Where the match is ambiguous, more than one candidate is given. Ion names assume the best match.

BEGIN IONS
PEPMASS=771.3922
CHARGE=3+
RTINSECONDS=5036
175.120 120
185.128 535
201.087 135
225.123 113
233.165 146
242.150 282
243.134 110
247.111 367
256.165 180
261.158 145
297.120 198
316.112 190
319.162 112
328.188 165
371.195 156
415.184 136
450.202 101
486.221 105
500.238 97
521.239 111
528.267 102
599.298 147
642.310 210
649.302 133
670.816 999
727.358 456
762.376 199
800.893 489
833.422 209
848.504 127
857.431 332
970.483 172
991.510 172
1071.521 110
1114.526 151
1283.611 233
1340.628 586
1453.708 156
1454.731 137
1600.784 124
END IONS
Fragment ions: 185.128 b2, 201.087 int AE, 233.165 int IF-CO, 242.150 int IQ, 256.165 b3, 261.158 int IF, 316.112 int AED, 319.162 y3, 328.188 int DVI, 415.184 int AEDV, 450.202 y4, 500.238 b5, 521.239 y5, 599.298 b6, 642.310 y12(2+), 649.302 y6, 670.816 y13(2+), 727.358 y14(2+), 762.376 y7, 800.893 y15(2+), 833.422 y8, 857.431 y16(2+), 970.483 y9, 1071.521 y10, 1283.611 y12, 1340.628 y13, 1453.708 y14, 1600.784 y15
Call: LAAEDVIFIGPDTHAIQAMGDK 99%
Calculated mass: 2311.1518 Da | Error: +1.3 ppm | Cleavages seen: 16 of 21 | Protein: Propionyl-CoA carboxylase alpha chain, mitochondrial (PCCA, A0A3Q1LYL5) | Measured neutral mass: 2311.155 Da | Residues the ladder does not order: L1-A2, E4-D5, P11-D12, G20-K22

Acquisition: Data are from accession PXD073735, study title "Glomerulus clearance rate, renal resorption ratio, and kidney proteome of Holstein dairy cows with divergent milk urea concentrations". The analysed material came from Bos taurus. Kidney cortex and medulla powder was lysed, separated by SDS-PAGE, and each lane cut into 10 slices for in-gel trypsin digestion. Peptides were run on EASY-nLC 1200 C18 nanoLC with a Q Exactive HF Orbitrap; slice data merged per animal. Conditions of this sample: strain: German Holstein; material: kidney cortex and medulla; medium: total mixed ration, 15% crude protein. Proteins were cut into peptides with trypsin. Data acquired on Q Exactive HF.